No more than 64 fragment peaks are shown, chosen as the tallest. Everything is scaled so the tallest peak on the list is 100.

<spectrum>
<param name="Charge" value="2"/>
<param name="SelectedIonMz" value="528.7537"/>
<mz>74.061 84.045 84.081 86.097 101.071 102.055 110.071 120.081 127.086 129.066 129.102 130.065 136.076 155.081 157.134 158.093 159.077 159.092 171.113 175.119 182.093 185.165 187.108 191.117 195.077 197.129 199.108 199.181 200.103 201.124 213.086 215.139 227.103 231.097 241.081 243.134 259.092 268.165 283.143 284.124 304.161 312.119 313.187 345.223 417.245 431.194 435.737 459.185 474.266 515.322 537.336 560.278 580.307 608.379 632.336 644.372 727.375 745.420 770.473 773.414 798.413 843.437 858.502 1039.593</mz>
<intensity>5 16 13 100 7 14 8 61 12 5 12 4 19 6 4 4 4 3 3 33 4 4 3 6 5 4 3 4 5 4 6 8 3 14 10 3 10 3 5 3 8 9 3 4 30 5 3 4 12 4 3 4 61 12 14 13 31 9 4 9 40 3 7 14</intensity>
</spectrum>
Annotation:
175.12: y1+
304.16: y2+
417.25: y3+
580.31: y4+
727.38: y5+
798.41: y6+
259.09: b2+
158.09: y1-NH3+
241.08: b2-H2O+
312.12: b3-H2O+
459.19: b4-H2O+
102.06: a1+
231.10: a2+
215.14: LE-CO internal
243.13: LE internal
84.05: E-H2O immonium
86.10: L/I immonium
120.08: F immonium
136.08: Y immonium
Putative peptide: EEAFYLER
Match confidence: 0.99
Formula: C48H69N11O16 | Calculated mass: 1055.4924 Da | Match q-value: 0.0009 | Precursor neutral mass: 1055.493 Da | Stretches of unproven order: none

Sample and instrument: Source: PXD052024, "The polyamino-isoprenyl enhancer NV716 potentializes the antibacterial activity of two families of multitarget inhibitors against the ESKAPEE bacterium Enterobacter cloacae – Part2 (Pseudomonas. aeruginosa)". Sample: Pseudomonas aeruginosa BWHPSA046. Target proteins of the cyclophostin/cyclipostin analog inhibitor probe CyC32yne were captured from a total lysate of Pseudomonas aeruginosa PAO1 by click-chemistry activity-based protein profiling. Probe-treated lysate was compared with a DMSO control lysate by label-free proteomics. Experimental condition: strain: PAO1; material: total cell lysate; extract: streptavidin enrichment of desthiobiotin-clicked proteins. Peptides were generated by digestion with trypsin. Mass spectrometer used: Q Exactive Plus. Fragments with a clear isotope pattern were recalculated as singly charged ions.